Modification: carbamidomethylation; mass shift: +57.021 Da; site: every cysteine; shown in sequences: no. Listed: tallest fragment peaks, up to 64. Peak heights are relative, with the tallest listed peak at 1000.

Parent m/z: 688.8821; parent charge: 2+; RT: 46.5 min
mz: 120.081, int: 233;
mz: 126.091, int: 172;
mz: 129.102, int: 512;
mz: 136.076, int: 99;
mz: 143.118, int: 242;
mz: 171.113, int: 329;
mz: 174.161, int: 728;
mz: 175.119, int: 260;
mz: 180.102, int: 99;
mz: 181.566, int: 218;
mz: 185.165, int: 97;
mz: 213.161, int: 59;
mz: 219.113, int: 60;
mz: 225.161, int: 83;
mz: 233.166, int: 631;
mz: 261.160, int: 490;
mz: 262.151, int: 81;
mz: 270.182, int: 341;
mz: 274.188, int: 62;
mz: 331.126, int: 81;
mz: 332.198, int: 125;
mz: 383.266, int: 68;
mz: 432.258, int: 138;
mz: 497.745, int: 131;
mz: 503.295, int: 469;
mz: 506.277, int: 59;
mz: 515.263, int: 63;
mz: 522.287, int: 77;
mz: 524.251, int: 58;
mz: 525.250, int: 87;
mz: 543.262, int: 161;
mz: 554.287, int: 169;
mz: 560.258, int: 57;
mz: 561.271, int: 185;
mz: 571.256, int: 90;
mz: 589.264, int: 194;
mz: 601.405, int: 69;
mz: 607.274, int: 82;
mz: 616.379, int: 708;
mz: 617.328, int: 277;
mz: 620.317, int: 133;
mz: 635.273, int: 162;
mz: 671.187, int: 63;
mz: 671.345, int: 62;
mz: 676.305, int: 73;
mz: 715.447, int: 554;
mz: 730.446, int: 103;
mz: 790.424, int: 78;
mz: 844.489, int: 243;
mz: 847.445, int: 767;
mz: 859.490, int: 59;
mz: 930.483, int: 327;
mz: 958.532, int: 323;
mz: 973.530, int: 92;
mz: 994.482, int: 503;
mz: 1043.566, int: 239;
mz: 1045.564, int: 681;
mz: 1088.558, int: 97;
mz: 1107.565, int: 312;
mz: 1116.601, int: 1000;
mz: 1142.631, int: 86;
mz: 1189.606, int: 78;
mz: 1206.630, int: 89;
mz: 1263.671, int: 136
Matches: {"IFASNEVIAK(ac)SR": "firm"}
Precursor error: +2.7 ppm | Matched intensity: 48% | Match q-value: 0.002
Peaks accounted for:
mz: 120.081, int: 233 imm(F);
mz: 126.091, int: 172 imm(K(ac)-NH3);
mz: 129.102, int: 512 ?;
mz: 136.076, int: 99 ?;
mz: 143.118, int: 242 imm(K(ac));
mz: 171.113, int: 329 ?;
mz: 174.161, int: 728 ?;
mz: 175.119, int: 260 y1;
mz: 180.102, int: 99 ?;
mz: 181.566, int: 218 ?;
mz: 185.165, int: 97 int(VI-CO);
mz: 213.161, int: 59 int(VI);
mz: 219.113, int: 60 int(FA);
mz: 225.161, int: 83 ?;
mz: 233.166, int: 631 a2;
mz: 261.160, int: 490 b2;
mz: 262.151, int: 81 y2;
mz: 270.182, int: 341 ?;
mz: 274.188, int: 62 ?;
mz: 331.126, int: 81 int(SNE);
mz: 332.198, int: 125 b3;
mz: 383.266, int: 68 ?;
mz: 432.258, int: 138 y3;
mz: 497.745, int: 131 ?;
mz: 503.295, int: 469 y4;
mz: 506.277, int: 59 ?;
mz: 515.263, int: 63 b5-H2O;
mz: 522.287, int: 77 ?;
mz: 524.251, int: 58 ?;
mz: 525.250, int: 87 ?;
mz: 543.262, int: 161 ?;
mz: 554.287, int: 169 ?;
mz: 560.258, int: 57 ?;
mz: 561.271, int: 185 ?;
mz: 571.256, int: 90 ?;
mz: 589.264, int: 194 ?;
mz: 601.405, int: 69 ?;
mz: 607.274, int: 82 ?;
mz: 616.379, int: 708 y5;
mz: 617.328, int: 277 ?;
mz: 620.317, int: 133 ?;
mz: 635.273, int: 162 ?;
mz: 671.187, int: 63 ?;
mz: 671.345, int: 62 ?;
mz: 676.305, int: 73 ?;
mz: 715.447, int: 554 y6;
mz: 730.446, int: 103 ?;
mz: 790.424, int: 78 ?;
mz: 844.489, int: 243 y7;
mz: 847.445, int: 767 ?;
mz: 859.490, int: 59 ?;
mz: 930.483, int: 327 ?;
mz: 958.532, int: 323 y8;
mz: 973.530, int: 92 ?;
mz: 994.482, int: 503 ?;
mz: 1043.566, int: 239 ?;
mz: 1045.564, int: 681 y9;
mz: 1088.558, int: 97 ?;
mz: 1107.565, int: 312 ?;
mz: 1116.601, int: 1000 y10;
mz: 1142.631, int: 86 ?;
mz: 1189.606, int: 78 ?;
mz: 1206.630, int: 89 ?;
mz: 1263.671, int: 136 y11

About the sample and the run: Organism(s): Saccharomyces cerevisiae. Experimental condition: material: cells; medium: medium lacking leucine and uracil. The protease here was trypsin. For these measurements the instrument was Orbitrap Eclipse and fragmentation was done by HCD.